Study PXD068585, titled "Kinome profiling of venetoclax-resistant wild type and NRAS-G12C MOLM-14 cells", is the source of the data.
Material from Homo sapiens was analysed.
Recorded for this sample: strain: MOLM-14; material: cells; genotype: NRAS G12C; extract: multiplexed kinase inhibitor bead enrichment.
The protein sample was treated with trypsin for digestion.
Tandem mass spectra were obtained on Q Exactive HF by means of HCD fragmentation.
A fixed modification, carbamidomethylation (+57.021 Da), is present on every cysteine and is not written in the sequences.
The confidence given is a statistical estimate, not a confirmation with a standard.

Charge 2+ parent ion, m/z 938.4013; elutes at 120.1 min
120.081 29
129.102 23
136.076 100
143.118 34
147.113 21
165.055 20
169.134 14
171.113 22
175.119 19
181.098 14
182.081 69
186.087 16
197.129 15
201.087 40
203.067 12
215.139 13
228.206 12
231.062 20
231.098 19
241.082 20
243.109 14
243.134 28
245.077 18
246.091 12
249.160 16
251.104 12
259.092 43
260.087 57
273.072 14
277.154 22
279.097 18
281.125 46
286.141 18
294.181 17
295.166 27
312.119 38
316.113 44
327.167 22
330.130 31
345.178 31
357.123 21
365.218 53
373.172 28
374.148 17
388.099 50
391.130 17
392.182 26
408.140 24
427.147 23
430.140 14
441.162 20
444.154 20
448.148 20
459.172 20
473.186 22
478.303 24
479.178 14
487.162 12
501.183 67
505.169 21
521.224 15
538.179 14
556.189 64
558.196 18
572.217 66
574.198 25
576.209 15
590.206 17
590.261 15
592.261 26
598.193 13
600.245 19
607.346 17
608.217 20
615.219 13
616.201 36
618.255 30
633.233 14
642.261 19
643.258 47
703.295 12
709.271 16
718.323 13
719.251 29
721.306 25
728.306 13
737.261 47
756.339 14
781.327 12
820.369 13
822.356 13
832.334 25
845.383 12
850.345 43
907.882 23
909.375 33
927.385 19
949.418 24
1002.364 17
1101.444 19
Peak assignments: 136.08 imm. Y | 182.08 y1 | 231.10 a2 | 241.08 b2-H2O | 243.11 internal QGG | 246.09 internal GGM | 259.09 b2 | 260.09 internal SDG | 277.15 y2-H2O | 286.14 internal DGL | 295.17 y2 | 312.12 b3-H2O | 316.11 internal AED | 330.13 b3 | 373.17 internal SDGL | 374.15 internal QGGM | 391.13 internal GMSD | 392.18 internal DYL | 408.14 internal EDY | 441.16 b4-H2O | 459.17 b4 | 479.18 internal AEDY | 521.22 internal EDYL | 556.19 b5-H2O | 574.20 b5 | 709.27 a6 | 719.25 b6-H2O | 737.26 b6 | 781.33 y8-H2O | 822.36 a7 | 832.33 b7-H2O | 850.35 b7 | 909.38 y9-H2O | 927.39 y9 | 949.42 b8
Assignment: EEAEDYLVQGGMSDGLY
Match probability: 99%
Modified residues: none
Molecular formula: C80H118N18O32S
Monoisotopic mass: 1874.7880 Da
Precursor error: +0.0 ppm
Intensity explained: 42%
Protein: Tyrosine-protein kinase SYK (SYK, P43405)
Residues: 23-39
Taxon: Homo sapiens
Neutral mass: 1874.788 Da
Stretches of unproven order: Q9-G15